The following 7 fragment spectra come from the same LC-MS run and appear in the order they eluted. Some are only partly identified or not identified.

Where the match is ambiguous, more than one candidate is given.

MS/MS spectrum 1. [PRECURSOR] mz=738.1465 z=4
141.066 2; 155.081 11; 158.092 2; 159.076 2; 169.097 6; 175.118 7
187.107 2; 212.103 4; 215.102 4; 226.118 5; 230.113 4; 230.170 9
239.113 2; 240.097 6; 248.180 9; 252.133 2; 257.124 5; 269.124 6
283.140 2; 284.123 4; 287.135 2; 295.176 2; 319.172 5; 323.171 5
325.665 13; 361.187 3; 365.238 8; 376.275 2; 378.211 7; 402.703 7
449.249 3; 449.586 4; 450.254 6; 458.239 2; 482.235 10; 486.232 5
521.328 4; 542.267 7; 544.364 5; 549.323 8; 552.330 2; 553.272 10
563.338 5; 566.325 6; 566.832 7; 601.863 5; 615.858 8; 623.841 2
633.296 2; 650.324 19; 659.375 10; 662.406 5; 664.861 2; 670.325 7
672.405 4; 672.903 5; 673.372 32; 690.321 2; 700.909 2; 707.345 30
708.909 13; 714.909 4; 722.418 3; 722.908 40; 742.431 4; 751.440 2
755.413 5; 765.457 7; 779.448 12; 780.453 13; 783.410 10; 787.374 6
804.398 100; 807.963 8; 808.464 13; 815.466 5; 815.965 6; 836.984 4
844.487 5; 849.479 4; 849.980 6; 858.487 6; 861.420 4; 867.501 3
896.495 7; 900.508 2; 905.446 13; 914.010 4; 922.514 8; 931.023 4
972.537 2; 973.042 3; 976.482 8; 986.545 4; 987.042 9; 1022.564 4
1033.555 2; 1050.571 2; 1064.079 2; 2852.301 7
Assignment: (+229.16)-VDGNRQIIGYVIGTQQATPGPAYSGR at M+2
Confidence in the match: 98%
PTMs: a TMT 6/10/11-plex tag on the N-terminus; Observed mass: 2948.557 Da (M+2 peak)
Explained peaks:
- y1, 175.12
- y3, 319.17
- y4, 482.24
- y5, 553.27
- y6, 650.32
- y6++, 325.67
- y7, 707.35
- y8, 804.40
- y8++, 402.70
- y9, 905.45
- y10, 976.48
- b10++, 673.37
- b11++, 722.91
- b12++, 779.45
- b13++, 807.96
- b14++, 858.49
- b15++, 922.51
- b16++, 986.55
- y1-NH3, 158.09
- y6-NH3, 633.30
- y7-NH3, 690.32
- y8-NH3, 787.37
- b10-NH3++, 664.86
- b14-H2O++, 849.48
- b18-NH3++, 1064.08
- internal GT-H2O, 141.07
- internal PG, 155.08
- internal GT, 159.08
- internal PA, 169.10
- internal TQ-H2O, 212.10
- internal GPA, 226.12
- internal TQ, 230.11
- internal PGP, 252.13
- internal QQ, 257.12
- internal GTQ-H2O, 269.12
- internal GTQ, 287.14
- internal PGPA, 323.17
- internal PGPAY, 486.23
- tag ion, 230.17
- b13++ iso1, 808.46
- b14-H2O++ iso1, 849.98
- b16++ iso1, 987.04

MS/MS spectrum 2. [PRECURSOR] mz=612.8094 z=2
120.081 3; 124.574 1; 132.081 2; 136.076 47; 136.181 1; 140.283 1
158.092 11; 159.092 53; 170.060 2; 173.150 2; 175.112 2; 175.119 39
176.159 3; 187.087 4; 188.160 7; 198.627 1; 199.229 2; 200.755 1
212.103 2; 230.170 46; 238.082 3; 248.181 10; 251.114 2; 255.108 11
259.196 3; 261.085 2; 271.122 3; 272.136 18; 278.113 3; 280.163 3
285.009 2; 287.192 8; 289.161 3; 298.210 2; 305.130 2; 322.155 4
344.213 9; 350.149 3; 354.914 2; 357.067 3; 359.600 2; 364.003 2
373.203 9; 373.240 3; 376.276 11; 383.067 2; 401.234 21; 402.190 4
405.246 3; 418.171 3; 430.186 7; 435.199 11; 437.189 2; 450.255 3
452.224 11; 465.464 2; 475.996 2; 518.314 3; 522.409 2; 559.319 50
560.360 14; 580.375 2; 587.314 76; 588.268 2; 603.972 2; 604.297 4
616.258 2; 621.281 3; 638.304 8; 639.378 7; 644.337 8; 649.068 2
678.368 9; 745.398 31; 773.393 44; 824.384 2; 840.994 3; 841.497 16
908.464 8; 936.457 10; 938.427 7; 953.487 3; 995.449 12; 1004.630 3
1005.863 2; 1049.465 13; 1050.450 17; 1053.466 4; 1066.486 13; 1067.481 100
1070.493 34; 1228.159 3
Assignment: (+229.16)-GGGWWYNR
Confidence in the match: 99%
PTMs: a TMT 6/10/11-plex tag on the N-terminus; Observed mass: 1223.604 Da
Explained peaks:
- y1, 175.12
- y2, 289.16
- y3, 452.22
- y4, 638.30
- y5, 824.38
- y7, 938.43
- b1, 287.19
- b2, 344.21
- b3, 401.23
- b4, 587.31
- b5, 773.39
- b6, 936.46
- y1-NH3, 158.09
- y2-NH3, 272.14
- y3-NH3, 435.20
- y4-NH3, 621.28
- a1, 259.20
- a3, 373.24
- a4, 559.32
- a5, 745.40
- a6, 908.46
- precursor-NH3++, 604.30
- internal YN, 278.11
- internal WY-CO, 322.16
- internal WY, 350.15
- internal GWW, 430.19
- immonium Y, 136.08
- immonium W, 159.09
- tag ion, 230.17

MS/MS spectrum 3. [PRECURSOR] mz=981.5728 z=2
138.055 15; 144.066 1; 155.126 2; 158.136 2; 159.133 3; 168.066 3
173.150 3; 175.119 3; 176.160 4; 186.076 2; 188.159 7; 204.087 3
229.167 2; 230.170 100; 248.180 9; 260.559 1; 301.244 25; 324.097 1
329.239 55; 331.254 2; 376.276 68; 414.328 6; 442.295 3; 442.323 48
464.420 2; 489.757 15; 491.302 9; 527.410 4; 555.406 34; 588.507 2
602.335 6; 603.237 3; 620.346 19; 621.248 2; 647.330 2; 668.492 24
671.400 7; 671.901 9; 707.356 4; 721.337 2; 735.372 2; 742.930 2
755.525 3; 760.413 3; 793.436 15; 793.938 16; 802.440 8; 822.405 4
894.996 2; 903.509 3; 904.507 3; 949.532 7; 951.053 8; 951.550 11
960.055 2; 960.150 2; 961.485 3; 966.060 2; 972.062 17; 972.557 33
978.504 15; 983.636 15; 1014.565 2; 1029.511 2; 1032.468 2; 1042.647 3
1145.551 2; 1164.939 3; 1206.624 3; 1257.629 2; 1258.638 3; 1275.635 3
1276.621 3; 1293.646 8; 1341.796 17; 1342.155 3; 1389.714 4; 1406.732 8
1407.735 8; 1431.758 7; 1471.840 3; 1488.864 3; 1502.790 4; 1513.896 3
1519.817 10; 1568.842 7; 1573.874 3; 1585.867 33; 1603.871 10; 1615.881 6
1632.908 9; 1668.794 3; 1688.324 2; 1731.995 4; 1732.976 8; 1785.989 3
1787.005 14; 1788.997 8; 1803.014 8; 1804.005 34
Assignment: (+229.16)-VIILSLDRSDEDK(+229.16) at M+1
Confidence in the match: 99%
PTMs: a TMT 6/10/11-plex tag on the N-terminus and a TMT 6/10/11-plex tag on K13; Observed mass: 1961.131 Da (M+1 peak)
Explained peaks:
- y1, 376.28
- y2, 491.30
- y3, 620.35
- y4, 735.37
- y5, 822.41
- y6, 978.50
- y6++, 489.76
- y8, 1206.62
- y9, 1293.65
- y9++, 647.33
- y10, 1406.73
- y11, 1519.82
- y11++, 760.41
- y12, 1632.91
- b1, 329.24
- b2, 442.32
- b3, 555.41
- b4, 668.49
- b5, 755.53
- b7, 983.64
- b10, 1341.80
- b10++, 671.40
- b12, 1585.87
- b12++, 793.44
- y3-H2O, 602.34
- y6-NH3, 961.49
- y9-H2O, 1275.64
- y9-NH3, 1276.62
- y10-NH3, 1389.71
- y11-NH3, 1502.79
- y12-NH3, 1615.88
- b12-NH3, 1568.84
- a1, 301.24
- a2, 414.33
- a3, 527.41
- precursor-H2O++, 972.06
- precursor-NH3++, 972.56
- tag ion, 230.17
- b10++ iso1, 671.90
- b12++ iso1, 793.94
- y10 iso1, 1407.74

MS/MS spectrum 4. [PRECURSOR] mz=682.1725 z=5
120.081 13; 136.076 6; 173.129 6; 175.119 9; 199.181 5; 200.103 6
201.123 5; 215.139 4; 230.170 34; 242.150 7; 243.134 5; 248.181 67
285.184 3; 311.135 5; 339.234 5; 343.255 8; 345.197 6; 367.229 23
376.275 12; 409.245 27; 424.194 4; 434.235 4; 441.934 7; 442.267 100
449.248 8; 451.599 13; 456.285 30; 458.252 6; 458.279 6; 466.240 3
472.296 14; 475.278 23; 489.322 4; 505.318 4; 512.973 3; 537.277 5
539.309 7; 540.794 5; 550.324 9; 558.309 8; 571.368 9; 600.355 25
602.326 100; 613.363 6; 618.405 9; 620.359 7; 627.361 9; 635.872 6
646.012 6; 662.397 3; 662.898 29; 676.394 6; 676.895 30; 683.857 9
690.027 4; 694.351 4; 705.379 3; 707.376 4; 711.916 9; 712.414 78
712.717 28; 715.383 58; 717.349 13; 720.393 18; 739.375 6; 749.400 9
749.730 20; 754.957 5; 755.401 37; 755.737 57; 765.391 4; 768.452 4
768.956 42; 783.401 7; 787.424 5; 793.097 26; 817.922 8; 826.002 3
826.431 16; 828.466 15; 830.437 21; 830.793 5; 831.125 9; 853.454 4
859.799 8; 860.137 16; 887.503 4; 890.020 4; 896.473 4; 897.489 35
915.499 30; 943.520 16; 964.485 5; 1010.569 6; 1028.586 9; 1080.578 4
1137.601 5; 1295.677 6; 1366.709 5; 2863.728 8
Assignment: (+229.16)-LEQDLSIIQSIQ(+0.98)RPDAEGAAEHRLEK(+229.16) at M+1
Confidence in the match: 40%
Lower-ranked matches: (+229.16)-LEQDLSIIQ(+0.98)SIQRPDAEGAAEHRLEK(+229.16) at M+1 (prob. 35%); (+229.16)-LEQDLSIIQSIQRPDAEGAAEHRLEK(+229.16) at M+2 (prob. 10%)
Observed mass: 3405.826 Da (M+1 peak)
Explained peaks for the leading candidate:
- y1, 376.28
- y2, 505.32
- y3, 618.41
- y5++, 456.29
- y9++, 620.36
- y11++, 720.39
- y13++, 826.43
- y18+++, 755.74
- y20+++, 831.13
- y21+++, 860.14
- b1, 343.26
- b2, 472.30
- b3, 600.36
- b4, 715.38
- b5, 828.47
- b6, 915.50
- b7, 1028.59
- y13-NH3++, 817.92
- b6-H2O, 897.49
- b7-H2O, 1010.57
- a6, 887.50
- internal GAA, 200.10
- internal SIIQ, 442.27
- tag ion, 230.17

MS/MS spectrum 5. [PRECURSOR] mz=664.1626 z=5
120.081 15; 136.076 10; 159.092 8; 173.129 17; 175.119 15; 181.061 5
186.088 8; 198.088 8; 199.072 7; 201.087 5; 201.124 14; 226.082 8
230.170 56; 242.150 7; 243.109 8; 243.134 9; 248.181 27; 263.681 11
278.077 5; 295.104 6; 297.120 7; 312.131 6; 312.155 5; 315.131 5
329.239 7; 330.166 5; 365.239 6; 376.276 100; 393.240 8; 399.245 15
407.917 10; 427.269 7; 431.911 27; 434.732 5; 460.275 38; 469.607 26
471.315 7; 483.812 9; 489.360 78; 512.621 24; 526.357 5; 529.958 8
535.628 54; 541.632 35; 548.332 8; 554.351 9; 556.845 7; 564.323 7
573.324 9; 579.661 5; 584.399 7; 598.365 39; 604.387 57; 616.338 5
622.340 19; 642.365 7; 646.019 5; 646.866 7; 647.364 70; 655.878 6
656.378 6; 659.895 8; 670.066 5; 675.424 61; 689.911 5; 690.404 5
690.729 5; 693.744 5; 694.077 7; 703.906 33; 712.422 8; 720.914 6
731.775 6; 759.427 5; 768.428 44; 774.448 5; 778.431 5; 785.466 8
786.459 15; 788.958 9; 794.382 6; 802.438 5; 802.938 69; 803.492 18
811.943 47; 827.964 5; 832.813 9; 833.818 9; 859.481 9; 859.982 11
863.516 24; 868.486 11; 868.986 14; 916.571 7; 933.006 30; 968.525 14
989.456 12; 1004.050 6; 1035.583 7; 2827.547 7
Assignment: (+229.16)-K(+229.16)HELEM(+15.99)DLESLEAANQSLQADLK(+229.16) at M+1
Confidence in the match: 85%
PTMs: a TMT 6/10/11-plex tag on the N-terminus, a TMT 6/10/11-plex tag on K1, oxidation on M6 and a TMT 6/10/11-plex tag on K23; Observed mass: 3315.777 Da (M+1 peak)
Explained peaks:
- y1, 376.28
- y2, 489.36
- y3, 604.39
- y4, 675.42
- y6, 916.57
- b3++, 427.27
- b4++, 483.81
- b5++, 548.33
- y5-H2O, 785.47
- y5-NH3, 786.46
- y5-H2O++, 393.24
- internal LES-H2O, 312.16
- internal QAD, 315.13
- internal LES, 330.17
- tag ion, 230.17

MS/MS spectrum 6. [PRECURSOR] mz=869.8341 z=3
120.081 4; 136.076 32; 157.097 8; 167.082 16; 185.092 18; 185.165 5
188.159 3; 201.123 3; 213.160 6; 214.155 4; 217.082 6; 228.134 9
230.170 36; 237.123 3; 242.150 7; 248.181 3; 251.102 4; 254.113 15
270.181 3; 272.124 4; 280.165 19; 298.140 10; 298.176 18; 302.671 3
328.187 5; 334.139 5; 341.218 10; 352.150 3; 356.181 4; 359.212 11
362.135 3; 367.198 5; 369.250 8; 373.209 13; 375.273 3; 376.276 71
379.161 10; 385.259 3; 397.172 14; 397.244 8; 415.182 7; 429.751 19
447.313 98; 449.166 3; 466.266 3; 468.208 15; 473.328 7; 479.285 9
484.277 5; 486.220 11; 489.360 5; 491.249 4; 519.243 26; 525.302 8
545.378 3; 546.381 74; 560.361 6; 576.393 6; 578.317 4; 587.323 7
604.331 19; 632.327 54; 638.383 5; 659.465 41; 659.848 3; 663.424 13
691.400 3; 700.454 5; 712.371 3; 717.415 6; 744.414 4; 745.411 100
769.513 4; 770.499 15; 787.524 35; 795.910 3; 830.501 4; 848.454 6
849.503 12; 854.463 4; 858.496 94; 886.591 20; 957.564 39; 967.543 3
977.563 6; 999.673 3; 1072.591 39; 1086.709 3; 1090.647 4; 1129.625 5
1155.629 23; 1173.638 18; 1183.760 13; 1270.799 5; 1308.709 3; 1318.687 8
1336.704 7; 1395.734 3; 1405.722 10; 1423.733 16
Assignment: (+229.16)-EC(+57.02)IILVDTYSPSLVQLVAK(+229.16) at M+1
Confidence in the match: 99%
PTMs: a TMT 6/10/11-plex tag on the N-terminus, carbamidomethylation on C2 and a TMT 6/10/11-plex tag on K19; Observed mass: 2606.480 Da (M+1 peak)
Explained peaks:
- y1, 376.28
- y2, 447.31
- y3, 546.38
- y4, 659.47
- y5, 787.52
- y6, 886.59
- y7, 999.67
- y8, 1086.71
- y9, 1183.76
- y10, 1270.80
- b1, 359.21
- b2, 519.24
- b3, 632.33
- b4, 745.41
- b5, 858.50
- b6, 957.56
- b7, 1072.59
- b8, 1173.64
- b9, 1336.70
- b10, 1423.73
- y5-NH3, 770.50
- b8-H2O, 1155.63
- b9-H2O, 1318.69
- b10-H2O, 1405.72
- a2, 491.25
- a3, 604.33
- a4, 717.42
- a5, 830.50
- a9, 1308.71
- a10, 1395.73
- internal SP-CO, 157.10
- internal SP-H2O, 167.08
- internal SP, 185.09
- internal LV-CO, 185.17
- internal SL, 201.12
- internal LV, 213.16
- internal QL-CO, 214.16
- internal DT, 217.08
- internal VQ, 228.13
- internal QL, 242.15
- internal YS, 251.10
- internal SPS-H2O, 254.11
- internal SPS, 272.12
- internal PSL-H2O, 280.17
- internal PSL, 298.18
- internal LVD, 328.19
- internal TYS-H2O, 334.14
- internal LVQ, 341.22
- internal TYS, 352.15
- internal PSLV, 397.24
- internal PSLVQ, 525.30
- internal PSLVQL, 638.38
- immonium Y, 136.08
- tag ion, 230.17

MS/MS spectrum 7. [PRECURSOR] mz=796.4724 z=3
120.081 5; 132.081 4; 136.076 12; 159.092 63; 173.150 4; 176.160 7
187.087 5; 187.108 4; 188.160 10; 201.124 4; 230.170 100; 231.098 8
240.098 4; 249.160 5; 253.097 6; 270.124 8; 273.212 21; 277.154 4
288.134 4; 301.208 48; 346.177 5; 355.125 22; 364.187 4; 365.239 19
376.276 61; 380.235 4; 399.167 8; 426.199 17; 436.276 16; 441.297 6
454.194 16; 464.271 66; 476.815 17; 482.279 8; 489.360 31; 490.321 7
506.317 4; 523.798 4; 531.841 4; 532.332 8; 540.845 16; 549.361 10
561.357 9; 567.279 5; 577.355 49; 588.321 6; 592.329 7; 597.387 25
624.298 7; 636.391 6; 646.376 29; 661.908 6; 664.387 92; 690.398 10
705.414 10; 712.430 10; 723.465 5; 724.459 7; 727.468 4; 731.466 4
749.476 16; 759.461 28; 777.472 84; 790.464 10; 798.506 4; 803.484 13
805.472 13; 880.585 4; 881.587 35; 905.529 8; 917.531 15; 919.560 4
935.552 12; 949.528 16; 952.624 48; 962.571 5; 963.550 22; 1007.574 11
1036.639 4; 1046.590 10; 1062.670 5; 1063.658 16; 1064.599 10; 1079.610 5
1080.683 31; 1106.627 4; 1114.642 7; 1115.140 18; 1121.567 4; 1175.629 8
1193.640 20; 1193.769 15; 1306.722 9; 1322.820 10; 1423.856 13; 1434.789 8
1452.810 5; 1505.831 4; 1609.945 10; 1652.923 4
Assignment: (+229.16)-ESFTRLTELVLQAHRK(+229.16) at M+1
Confidence in the match: 45%
Observed mass: 2386.395 Da (M+1 peak)
Explained peaks:
- y1, 376.28
- y7, 1080.68
- y7++, 540.85
- y8, 1193.77
- y8++, 597.39
- y9, 1322.82
- y9++, 661.91
- y10, 1423.86
- y10++, 712.43
- b6, 963.55
- b6++, 482.28
- b7, 1064.60
- b8, 1193.64
- b9, 1306.72
- y7-NH3, 1063.66
- y7-NH3++, 532.33
- y14-NH3++, 962.57
- b7-H2O, 1046.59
- b7-H2O++, 523.80
- b8-H2O, 1175.63
- b8-H2O++, 588.32
- a6, 935.55
- precursor-NH3+++, 790.46
- immonium F, 120.08
- tag ion, 230.17

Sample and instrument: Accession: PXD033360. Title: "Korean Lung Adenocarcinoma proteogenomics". Organism: Homo sapiens. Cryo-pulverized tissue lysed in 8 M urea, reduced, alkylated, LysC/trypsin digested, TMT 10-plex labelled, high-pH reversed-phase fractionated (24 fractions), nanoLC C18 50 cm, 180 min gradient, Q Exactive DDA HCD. For digestion, trypsin was used. These are HCD spectra acquired on Q Exactive.